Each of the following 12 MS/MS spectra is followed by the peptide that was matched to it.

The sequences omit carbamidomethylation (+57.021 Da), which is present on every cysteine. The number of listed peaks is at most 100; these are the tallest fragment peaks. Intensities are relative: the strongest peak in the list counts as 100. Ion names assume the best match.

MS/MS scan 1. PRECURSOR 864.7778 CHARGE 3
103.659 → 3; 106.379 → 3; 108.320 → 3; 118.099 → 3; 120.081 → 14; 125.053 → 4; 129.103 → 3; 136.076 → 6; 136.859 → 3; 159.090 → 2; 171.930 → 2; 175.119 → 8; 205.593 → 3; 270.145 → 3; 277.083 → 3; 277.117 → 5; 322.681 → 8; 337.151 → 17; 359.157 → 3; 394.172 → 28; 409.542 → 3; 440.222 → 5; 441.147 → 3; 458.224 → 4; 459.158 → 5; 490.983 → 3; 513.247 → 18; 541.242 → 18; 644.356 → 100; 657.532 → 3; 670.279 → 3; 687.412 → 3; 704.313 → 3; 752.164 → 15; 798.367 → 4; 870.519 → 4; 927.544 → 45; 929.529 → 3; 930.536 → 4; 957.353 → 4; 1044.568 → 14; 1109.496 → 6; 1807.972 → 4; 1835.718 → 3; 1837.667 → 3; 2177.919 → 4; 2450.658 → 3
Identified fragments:
m/z 175.119: y1
m/z 644.356: y5
m/z 322.681: y5++
m/z 870.519: y7
m/z 927.544: y8
m/z 337.151: b3
m/z 394.172: b4
m/z 541.242: b5
m/z 670.279: b6
m/z 1109.496: b10
m/z 1807.972: y16-H2O
m/z 513.247: a5
m/z 277.117: int FE
m/z 359.157: int KDD
m/z 458.224: int VKDD
m/z 120.081: immonium F
Interpretation: [Gln->pyro-Glu]-QPQGFEPENVKDDVVGLIPLCVR
Probability: 0.90
Lower-ranked matches: none found
Formula: C115H182N30O36S | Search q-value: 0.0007

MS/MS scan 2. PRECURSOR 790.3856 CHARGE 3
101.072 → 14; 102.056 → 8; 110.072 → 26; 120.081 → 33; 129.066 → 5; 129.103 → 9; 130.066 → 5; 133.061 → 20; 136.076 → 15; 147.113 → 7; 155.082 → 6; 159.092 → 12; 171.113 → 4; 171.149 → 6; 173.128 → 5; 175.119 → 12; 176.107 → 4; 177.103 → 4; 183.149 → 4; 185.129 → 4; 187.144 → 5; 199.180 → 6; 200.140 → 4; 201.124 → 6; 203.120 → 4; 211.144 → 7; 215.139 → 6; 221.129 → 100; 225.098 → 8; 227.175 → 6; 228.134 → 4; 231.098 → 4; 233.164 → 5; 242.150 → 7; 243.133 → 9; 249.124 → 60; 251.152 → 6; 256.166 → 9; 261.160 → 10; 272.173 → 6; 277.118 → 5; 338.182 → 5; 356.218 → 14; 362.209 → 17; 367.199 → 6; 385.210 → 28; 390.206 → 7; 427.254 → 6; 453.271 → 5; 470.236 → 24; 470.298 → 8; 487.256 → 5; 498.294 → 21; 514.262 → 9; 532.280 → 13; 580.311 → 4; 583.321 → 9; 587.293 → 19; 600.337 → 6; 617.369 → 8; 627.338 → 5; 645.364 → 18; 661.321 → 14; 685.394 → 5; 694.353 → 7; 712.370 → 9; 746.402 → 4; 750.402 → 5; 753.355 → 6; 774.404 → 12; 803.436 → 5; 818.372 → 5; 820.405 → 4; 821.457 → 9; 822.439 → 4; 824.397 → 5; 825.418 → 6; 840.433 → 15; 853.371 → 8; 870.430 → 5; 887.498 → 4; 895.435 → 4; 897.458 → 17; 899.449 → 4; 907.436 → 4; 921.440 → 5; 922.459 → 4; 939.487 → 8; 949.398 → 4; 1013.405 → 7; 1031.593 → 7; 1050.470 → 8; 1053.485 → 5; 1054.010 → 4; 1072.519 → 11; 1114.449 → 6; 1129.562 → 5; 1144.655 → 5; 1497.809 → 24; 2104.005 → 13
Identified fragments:
m/z 133.061: y1
m/z 470.236: y4
m/z 583.321: y5
m/z 712.370: y6
m/z 939.487: y8
m/z 249.124: b2
m/z 362.209: b3
m/z 870.430: b7
m/z 1072.519: b9
m/z 587.293: b10++
m/z 228.134: y2-H2O
m/z 694.353: y6-H2O
m/z 922.459: y8-NH3
m/z 2104.005: y18-NH3
m/z 820.405: b14-H2O++
m/z 1054.010: b18-NH3++
m/z 221.129: a2
m/z 338.182: int IHS
m/z 356.218: int LLE
m/z 101.072: immonium Q
m/z 102.056: immonium E
m/z 110.072: immonium H
m/z 120.081: immonium F
Interpretation: TFLLEEHMATEQNLEIHSLN
Probability: 0.99
Lower-ranked matches: none found
Formula: C103H161N27O35S | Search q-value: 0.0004

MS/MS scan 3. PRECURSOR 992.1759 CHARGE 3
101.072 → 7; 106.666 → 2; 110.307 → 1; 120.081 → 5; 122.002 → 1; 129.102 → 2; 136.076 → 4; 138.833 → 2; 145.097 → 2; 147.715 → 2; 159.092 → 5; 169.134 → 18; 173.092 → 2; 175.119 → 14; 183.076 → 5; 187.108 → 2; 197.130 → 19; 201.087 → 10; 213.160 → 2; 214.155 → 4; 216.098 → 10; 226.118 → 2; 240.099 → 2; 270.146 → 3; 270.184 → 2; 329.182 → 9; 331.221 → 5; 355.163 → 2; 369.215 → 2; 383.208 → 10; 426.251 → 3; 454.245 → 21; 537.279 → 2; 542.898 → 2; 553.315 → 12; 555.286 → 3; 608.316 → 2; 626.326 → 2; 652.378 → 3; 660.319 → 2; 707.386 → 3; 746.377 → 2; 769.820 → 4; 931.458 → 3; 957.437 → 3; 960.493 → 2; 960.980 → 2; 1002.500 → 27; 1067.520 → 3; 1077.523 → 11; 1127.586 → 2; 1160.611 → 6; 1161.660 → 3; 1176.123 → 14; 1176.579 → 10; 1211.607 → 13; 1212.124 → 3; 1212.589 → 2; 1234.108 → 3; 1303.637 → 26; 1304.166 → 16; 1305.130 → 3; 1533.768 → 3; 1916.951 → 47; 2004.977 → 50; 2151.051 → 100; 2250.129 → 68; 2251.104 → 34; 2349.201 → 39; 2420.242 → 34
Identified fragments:
m/z 175.119: y1
m/z 331.221: y2
m/z 1160.611: y10
m/z 1916.951: y18
m/z 1002.500: y19++
m/z 2151.051: y20
m/z 2250.129: y21
m/z 2349.201: y22
m/z 2420.242: y23
m/z 1303.637: y24++
m/z 173.092: b2
m/z 270.146: b3
m/z 369.215: b4
m/z 555.286: b5
m/z 626.326: b6
m/z 931.458: y8-NH3
m/z 1067.520: y20-NH3++
m/z 537.279: b5-H2O
m/z 608.316: b6-H2O
m/z 707.386: b7-H2O
m/z 145.097: a2
m/z 169.134: int PV-CO
m/z 197.130: int PV
m/z 213.160: int VL
m/z 216.098: int SGA
m/z 270.184: int AVV
m/z 383.208: int PVW
m/z 454.245: int APVW
m/z 553.315: int PVWAV
m/z 120.081: immonium F
m/z 159.092: immonium W
Interpretation: TAPVWAVVFSPISESGADVLVVGSCDRR
Probability: 0.90
Lower-ranked matches: none found
Formula: C131H208N36O41S | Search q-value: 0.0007

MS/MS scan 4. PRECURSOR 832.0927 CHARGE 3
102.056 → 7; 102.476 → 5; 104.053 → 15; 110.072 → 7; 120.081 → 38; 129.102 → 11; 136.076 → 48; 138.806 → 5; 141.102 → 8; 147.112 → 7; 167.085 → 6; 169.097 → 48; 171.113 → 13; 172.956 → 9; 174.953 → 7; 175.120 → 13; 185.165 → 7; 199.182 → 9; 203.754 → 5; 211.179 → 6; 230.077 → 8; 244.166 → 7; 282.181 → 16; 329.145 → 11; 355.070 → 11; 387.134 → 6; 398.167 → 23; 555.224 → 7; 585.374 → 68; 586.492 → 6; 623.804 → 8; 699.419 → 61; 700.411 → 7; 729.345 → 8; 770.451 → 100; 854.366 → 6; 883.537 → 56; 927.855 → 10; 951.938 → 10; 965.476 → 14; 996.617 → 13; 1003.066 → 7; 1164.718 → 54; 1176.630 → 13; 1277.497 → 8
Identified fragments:
m/z 175.120: y1
m/z 585.374: y5
m/z 699.419: y6
m/z 770.451: y7
m/z 883.537: y8
m/z 996.617: y9
m/z 1164.718: y11
m/z 230.077: b3
m/z 329.145: b4
m/z 398.167: b5-H2O
m/z 141.102: int PA-CO
m/z 169.097: int PA
m/z 282.181: int PAI
m/z 104.053: immonium M
m/z 120.081: immonium F
m/z 136.076: immonium Y
Interpretation: DGGVSVFSATDYMPAILANPLTVR
Probability: 0.90
Lower-ranked matches: none found
Formula: C111H176N28O35S | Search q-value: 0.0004

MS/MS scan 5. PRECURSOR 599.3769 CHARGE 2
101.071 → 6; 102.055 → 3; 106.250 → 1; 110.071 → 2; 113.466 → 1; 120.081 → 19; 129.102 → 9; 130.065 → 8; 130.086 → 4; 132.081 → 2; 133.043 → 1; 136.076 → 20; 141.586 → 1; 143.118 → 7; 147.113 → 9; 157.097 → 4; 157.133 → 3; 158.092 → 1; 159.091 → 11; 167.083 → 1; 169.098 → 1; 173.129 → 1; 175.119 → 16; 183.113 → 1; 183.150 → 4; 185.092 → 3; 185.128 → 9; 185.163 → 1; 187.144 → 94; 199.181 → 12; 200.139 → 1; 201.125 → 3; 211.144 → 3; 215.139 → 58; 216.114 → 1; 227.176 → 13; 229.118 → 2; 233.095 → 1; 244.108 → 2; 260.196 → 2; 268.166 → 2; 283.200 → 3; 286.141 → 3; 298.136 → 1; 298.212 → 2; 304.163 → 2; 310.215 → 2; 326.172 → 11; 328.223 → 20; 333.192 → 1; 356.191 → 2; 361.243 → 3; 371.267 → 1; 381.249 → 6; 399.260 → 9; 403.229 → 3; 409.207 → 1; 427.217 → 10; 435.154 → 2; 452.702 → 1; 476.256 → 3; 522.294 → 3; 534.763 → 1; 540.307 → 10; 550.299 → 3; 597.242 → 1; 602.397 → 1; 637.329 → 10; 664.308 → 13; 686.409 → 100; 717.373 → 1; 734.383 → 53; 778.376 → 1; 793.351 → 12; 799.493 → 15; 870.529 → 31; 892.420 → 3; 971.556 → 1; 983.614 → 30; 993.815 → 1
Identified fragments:
m/z 147.113: y1
m/z 260.196: y2
m/z 361.243: y3
m/z 686.409: y6
m/z 799.493: y7
m/z 870.529: y8
m/z 983.614: y9
m/z 215.139: b2
m/z 328.223: b3
m/z 399.260: b4
m/z 129.102: y1-H2O
m/z 130.086: y1-NH3
m/z 310.215: b3-H2O
m/z 381.249: b4-H2O
m/z 187.144: a2
m/z 371.267: a4
m/z 157.133: int LA-CO
m/z 183.150: int IP-CO
m/z 185.128: int LA
m/z 199.181: int LL-CO
m/z 201.125: int LD-CO
m/z 211.144: int IP
m/z 227.176: int LL
m/z 229.118: int LD
m/z 298.212: int LLA
m/z 326.172: int PLD
m/z 427.217: int PLDT
Interpretation: TLLAIPLDTLK
Probability: 0.99
Lower-ranked matches: none found
Formula: C56H100N12O16 | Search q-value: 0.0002

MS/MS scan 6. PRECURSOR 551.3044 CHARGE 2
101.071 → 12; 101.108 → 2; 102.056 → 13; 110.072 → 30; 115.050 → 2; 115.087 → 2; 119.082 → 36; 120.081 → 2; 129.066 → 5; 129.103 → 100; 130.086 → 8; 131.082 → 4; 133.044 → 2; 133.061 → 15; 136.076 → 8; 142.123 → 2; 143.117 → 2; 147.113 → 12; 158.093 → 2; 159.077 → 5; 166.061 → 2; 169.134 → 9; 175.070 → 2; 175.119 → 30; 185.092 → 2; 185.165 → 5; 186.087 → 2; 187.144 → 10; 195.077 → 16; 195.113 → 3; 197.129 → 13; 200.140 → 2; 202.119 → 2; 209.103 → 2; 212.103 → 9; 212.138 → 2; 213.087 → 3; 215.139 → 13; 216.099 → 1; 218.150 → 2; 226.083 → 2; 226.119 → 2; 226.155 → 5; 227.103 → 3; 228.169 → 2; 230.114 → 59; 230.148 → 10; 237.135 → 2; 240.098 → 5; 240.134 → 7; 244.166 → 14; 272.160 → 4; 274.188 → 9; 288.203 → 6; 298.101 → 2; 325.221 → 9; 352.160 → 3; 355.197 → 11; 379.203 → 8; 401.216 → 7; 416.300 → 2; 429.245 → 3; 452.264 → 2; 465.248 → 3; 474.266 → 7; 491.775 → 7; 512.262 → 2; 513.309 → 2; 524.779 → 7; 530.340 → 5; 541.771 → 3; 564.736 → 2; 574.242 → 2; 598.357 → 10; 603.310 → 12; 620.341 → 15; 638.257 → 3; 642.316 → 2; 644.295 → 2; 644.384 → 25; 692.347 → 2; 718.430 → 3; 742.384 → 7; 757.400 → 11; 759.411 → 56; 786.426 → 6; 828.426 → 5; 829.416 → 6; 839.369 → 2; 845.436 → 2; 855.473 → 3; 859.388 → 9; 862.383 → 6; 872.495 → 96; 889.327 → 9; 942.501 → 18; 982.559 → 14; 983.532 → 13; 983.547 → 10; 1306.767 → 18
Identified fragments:
m/z 175.119: y1
m/z 288.203: y2
m/z 416.300: y3
m/z 530.340: y4
m/z 644.384: y5
m/z 759.411: y6
m/z 872.495: y7
m/z 230.114: b2
m/z 158.093: y1-NH3
m/z 742.384: y6-NH3
m/z 855.473: y7-NH3
m/z 983.532: y8-NH3
m/z 491.775: y8-H2O++
m/z 212.103: b2-H2O
m/z 213.087: b2-NH3
m/z 202.119: a2
m/z 101.071: immonium Q
m/z 101.108: immonium K
Interpretation: TQIDNNKLR
Probability: 0.99
Lower-ranked matches: none found
Formula: C45H80N16O16 | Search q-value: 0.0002

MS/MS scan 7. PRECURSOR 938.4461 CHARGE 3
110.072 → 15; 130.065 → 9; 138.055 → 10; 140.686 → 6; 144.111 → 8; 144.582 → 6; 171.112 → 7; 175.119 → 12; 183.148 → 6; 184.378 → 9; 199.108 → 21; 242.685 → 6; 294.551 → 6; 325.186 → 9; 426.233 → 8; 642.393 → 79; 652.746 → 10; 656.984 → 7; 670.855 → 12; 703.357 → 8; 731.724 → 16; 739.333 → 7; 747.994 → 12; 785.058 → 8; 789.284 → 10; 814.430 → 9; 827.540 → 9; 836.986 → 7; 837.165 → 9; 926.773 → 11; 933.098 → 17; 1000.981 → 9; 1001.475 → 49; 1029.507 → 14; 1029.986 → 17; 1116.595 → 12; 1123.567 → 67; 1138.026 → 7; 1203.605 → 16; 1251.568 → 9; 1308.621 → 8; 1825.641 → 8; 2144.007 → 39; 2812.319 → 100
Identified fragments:
m/z 175.119: y1
m/z 642.393: y6
m/z 1116.595: y11
m/z 670.855: y13++
m/z 1000.981: y21++
m/z 1029.507: y22++
m/z 1251.568: y26++
m/z 199.108: b2
m/z 426.233: b4
m/z 739.333: b7-NH3
m/z 171.112: a2
m/z 325.186: int PLN
m/z 110.072: immonium H
Interpretation: TPLNNESGPGTSSSGSHSSSSNVPVASLR
Probability: 0.90
Lower-ranked matches: none found
Formula: C113H185N37O47 | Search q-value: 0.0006

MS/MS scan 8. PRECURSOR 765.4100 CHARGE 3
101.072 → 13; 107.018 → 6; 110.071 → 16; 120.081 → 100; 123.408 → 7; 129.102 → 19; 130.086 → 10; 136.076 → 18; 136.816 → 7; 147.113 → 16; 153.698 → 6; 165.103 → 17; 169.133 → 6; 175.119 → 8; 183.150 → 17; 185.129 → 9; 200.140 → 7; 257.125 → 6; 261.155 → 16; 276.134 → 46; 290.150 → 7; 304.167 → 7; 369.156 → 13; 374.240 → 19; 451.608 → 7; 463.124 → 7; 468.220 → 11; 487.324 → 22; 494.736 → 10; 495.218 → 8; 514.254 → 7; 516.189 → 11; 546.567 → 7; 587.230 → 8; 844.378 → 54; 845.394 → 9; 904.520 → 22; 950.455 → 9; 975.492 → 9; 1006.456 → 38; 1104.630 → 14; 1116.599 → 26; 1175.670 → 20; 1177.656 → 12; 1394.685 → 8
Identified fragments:
m/z 147.113: y1
m/z 261.155: y2
m/z 374.240: y3
m/z 487.324: y4
m/z 904.520: y8
m/z 1104.630: y10
m/z 1175.670: y11
m/z 276.134: b2
m/z 1006.456: b10
m/z 129.102: y1-H2O
m/z 130.086: y1-NH3
m/z 185.129: int AI
m/z 257.125: int QQ
m/z 304.167: int GFV
m/z 101.072: immonium Q
m/z 120.081: immonium F
Interpretation: FQSASSAQQAIASLNGFVILNK
Probability: 0.90
Lower-ranked matches: none found
Formula: C102H164N28O32 | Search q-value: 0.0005

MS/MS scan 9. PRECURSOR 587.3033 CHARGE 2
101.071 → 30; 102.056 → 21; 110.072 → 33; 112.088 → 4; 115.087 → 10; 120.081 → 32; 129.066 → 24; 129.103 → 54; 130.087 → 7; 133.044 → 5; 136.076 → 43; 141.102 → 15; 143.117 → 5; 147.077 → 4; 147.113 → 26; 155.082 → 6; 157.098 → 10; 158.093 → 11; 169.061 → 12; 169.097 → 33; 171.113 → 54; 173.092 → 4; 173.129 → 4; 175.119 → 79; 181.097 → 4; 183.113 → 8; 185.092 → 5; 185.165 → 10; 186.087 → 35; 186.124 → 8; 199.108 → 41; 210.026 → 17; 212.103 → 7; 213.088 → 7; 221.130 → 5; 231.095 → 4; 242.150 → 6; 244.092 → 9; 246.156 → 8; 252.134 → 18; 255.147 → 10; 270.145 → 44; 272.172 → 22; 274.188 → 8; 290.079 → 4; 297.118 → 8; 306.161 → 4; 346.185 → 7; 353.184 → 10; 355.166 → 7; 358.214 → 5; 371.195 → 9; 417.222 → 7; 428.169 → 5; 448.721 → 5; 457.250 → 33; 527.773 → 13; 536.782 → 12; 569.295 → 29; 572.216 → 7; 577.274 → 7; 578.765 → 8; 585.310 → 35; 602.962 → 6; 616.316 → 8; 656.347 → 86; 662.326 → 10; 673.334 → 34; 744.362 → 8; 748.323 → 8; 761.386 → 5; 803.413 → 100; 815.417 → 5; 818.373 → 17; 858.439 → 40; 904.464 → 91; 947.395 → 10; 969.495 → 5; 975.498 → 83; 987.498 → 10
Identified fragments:
m/z 175.119: y1
m/z 272.172: y2
m/z 457.250: y4
m/z 585.310: y5
m/z 656.347: y6
m/z 803.413: y7
m/z 904.464: y8
m/z 975.498: y9
m/z 536.782: y10++
m/z 199.108: b2
m/z 270.145: b3
m/z 371.195: b4
m/z 158.093: y1-NH3
m/z 255.147: y2-NH3
m/z 527.773: y10-H2O++
m/z 181.097: b2-H2O
m/z 252.134: b3-H2O
m/z 353.184: b4-H2O
m/z 171.113: a2
m/z 242.150: a3
m/z 141.102: int PA-CO
m/z 155.082: int AT-H2O
m/z 169.097: int PA
m/z 173.092: int AT
m/z 186.087: int QG
m/z 101.071: immonium Q
m/z 112.088: immonium R-NH3
m/z 120.081: immonium F
Interpretation: TPATFAQGQPR
Probability: 0.99
Lower-ranked matches: none found
Formula: C51H80N16O16 | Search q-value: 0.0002

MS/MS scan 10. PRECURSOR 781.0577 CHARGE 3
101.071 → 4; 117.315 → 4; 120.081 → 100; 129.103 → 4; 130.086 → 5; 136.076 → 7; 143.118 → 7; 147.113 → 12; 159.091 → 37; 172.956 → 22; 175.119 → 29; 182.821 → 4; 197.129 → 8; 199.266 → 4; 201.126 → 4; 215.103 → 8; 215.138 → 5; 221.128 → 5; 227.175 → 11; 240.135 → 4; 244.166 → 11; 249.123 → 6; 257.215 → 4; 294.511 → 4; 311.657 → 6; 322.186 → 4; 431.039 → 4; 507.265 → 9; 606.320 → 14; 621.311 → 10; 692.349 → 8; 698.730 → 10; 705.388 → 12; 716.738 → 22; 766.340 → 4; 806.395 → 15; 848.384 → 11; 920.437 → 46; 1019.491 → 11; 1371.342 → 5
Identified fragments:
m/z 175.119: y1
m/z 322.186: y2
m/z 507.265: y4
m/z 621.311: y5
m/z 692.349: y6
m/z 806.395: y7
m/z 920.437: y8
m/z 1019.491: y9
m/z 215.103: b2
m/z 848.384: b7
m/z 197.129: int LT-H2O
m/z 215.138: int LT
m/z 221.128: int TF-CO
m/z 227.175: int IL
m/z 249.123: int TF
m/z 101.071: immonium Q
m/z 120.081: immonium F
Interpretation: VDTFEQQILTFVNNANANFR
Probability: 0.99
Lower-ranked matches: none found
Formula: C104H157N29O33 | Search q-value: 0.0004

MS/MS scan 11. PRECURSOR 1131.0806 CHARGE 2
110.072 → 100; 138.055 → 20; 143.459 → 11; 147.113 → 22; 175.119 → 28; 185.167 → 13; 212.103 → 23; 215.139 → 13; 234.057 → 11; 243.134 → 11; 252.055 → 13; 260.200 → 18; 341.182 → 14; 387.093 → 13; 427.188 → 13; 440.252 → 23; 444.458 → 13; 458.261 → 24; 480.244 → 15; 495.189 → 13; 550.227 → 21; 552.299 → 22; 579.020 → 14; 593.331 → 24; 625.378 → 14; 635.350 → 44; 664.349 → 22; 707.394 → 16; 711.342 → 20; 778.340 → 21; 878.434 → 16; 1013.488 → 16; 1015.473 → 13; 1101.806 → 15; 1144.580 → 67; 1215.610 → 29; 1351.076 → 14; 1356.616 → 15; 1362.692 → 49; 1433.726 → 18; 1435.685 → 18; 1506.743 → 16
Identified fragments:
m/z 175.119: y1
m/z 552.299: y4
m/z 1144.580: y9
m/z 1215.610: y10
m/z 1362.692: y11
m/z 458.261: b5
m/z 1433.726: b14
m/z 341.182: b4-H2O
m/z 440.252: b5-H2O
Interpretation: TGSLVIEQAFATTNYIFMVR
Probability: 0.90
Lower-ranked matches: none found
Formula: C103H161N25O30S | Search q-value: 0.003

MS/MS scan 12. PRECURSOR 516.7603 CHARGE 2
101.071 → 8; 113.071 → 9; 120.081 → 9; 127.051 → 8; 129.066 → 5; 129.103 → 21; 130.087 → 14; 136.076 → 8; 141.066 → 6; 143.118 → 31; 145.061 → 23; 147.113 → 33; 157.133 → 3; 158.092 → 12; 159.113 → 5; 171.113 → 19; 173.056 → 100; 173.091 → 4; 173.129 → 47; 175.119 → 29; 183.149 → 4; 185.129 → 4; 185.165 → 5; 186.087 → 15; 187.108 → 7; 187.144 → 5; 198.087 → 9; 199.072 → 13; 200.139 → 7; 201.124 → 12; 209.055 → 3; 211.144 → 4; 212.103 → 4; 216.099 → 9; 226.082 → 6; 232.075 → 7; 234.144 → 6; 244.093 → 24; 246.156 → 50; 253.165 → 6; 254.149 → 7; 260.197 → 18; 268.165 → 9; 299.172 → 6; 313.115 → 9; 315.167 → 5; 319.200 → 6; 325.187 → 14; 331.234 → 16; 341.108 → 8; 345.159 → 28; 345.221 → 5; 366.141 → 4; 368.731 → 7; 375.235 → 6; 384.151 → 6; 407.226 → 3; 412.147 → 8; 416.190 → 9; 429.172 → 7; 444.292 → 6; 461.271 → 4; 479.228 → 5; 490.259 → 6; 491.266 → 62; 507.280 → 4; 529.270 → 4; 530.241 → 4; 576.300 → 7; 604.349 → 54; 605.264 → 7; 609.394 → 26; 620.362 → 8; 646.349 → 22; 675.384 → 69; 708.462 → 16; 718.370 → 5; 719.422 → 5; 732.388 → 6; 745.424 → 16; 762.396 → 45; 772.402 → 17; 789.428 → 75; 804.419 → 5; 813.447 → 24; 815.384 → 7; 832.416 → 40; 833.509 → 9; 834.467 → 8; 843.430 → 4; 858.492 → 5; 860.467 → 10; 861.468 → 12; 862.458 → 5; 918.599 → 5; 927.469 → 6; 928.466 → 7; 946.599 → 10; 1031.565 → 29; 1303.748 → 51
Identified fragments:
m/z 147.113: y1
m/z 260.197: y2
m/z 331.234: y3
m/z 491.266: y4
m/z 604.349: y5
m/z 675.384: y6
m/z 789.428: y7
m/z 860.467: y8
m/z 173.056: b2
m/z 244.093: b3
m/z 429.172: b5
m/z 129.103: y1-H2O
m/z 130.087: y1-NH3
m/z 772.402: y7-NH3
m/z 226.082: b3-H2O
m/z 341.108: b4-NH3
m/z 412.147: b5-NH3
m/z 145.061: a2
m/z 216.099: a3
m/z 299.172: int NAL
m/z 345.159: int ALC
Interpretation: DGANALCALK
Probability: 0.99
Lower-ranked matches: none found
Formula: C42H73N13O15S | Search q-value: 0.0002

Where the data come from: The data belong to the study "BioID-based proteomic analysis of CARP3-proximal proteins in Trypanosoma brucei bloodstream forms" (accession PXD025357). The material is from Trypanosoma brucei. Protein digestion was performed with trypsin. Source instrument: Q Exactive. The peak lists were processed by MaxQuant, which moves fragments of known charge to their 1+ m/z.